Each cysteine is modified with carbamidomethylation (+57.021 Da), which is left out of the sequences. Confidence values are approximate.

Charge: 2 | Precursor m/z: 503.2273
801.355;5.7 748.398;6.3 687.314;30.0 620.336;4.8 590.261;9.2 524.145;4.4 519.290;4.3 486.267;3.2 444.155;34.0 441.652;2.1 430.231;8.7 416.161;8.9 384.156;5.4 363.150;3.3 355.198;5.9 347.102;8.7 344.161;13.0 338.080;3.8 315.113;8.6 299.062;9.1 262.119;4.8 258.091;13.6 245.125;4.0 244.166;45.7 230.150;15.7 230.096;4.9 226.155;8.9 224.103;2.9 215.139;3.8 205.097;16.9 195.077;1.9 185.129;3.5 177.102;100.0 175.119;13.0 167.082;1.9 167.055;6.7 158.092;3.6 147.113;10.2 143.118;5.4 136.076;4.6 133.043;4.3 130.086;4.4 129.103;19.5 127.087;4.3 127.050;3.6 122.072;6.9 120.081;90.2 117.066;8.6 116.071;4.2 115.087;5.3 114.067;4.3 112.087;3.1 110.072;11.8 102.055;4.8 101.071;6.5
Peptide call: GFNPCGEPK [0.99]
Elemental formula: C43H64N12O14S
Monoisotopic mass: 1004.4386 Da
Matched intensity: 71%
Backbone bonds with an ion: 6 of 8
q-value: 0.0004
Termini: one end was not made by the enzyme
Order not fixed by the main ion series: G1-F2, G6-E7
Assigned peaks: 102.055 imm. E, 120.081 imm. F, 129.103 y(1)-H2O, 130.086 y(1)-NH3, 133.043 imm. C(cam), 147.113 y(1), 177.102 a(2), 205.097 b(2), 226.155 y(2)-H2O, 230.096 int(PC-CO), 244.166 y(2), 258.091 int(PC), 262.119 int(FN), 315.113 int(PCG), 344.161 y(6)++, 347.102 int(CGE), 355.198 y(3)-H2O, 430.231 y(4), 444.155 int(PCGE), 590.261 y(5), 687.314 y(6), 801.355 y(7)

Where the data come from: The biological source of the sample is Rattus norvegicus. The sample: method: nanoLC-MS/MS, data-dependent acquisition, label-free. The proteins had been digested by trypsin.